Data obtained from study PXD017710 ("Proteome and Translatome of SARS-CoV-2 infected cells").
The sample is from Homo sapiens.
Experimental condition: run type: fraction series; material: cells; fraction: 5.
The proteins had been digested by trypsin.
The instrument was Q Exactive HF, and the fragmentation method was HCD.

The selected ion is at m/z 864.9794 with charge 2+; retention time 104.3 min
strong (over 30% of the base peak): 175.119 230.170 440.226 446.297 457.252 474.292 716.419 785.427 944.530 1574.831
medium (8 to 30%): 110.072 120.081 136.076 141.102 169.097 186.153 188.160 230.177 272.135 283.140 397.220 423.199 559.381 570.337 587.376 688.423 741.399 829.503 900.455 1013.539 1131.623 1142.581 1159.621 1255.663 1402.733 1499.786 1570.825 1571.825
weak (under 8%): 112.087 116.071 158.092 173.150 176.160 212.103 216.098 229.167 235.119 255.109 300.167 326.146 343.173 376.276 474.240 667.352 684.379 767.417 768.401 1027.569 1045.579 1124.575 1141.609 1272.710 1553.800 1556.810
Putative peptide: (+229.16)-PFLELDTNLPANR
ID confidence: 0.99
Mods: a TMT 6/10/11-plex tag on the N-terminus
Molecular formula: C75[13C]4H126N19[15N]O23
Calculated monoisotopic mass: 1727.9409 Da
Precursor error: +1.9 ppm
Matched intensity: 76%
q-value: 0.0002
Observed mass: 1727.944 Da
Residues whose order the peaks leave open: P10-N12
Peak assignments: imm. R-NH3 (112.087) | imm. F (120.081) | int PA-CO (141.102) | y1-NH3 (158.092) | int PA (169.097) | y1 (175.119) | int TN (216.098) | tag ion (230.170) | y2-NH3 (272.135) | int PAN (283.140) | y3-NH3 (343.173) | y4-NH3 (440.226) | a2 (446.297) | y4 (457.252) | b2 (474.292) | a3 (559.381) | y5 (570.337) | b3 (587.376) | y6-NH3 (667.352) | y6 (684.379) | a4 (688.423) | b4 (716.419) | y7-H2O (767.417) | y7-NH3 (768.401) | y7 (785.427) | b5 (829.503) | y8 (900.455) | b6 (944.530) | y9 (1013.539) | b7-H2O (1027.569) | b7 (1045.579) | y10-H2O (1124.575) | a8 (1131.623) | b8-H2O (1141.609) | y10 (1142.581) | b8 (1159.621) | y11 (1255.663) | b9 (1272.710) | y12 (1402.733)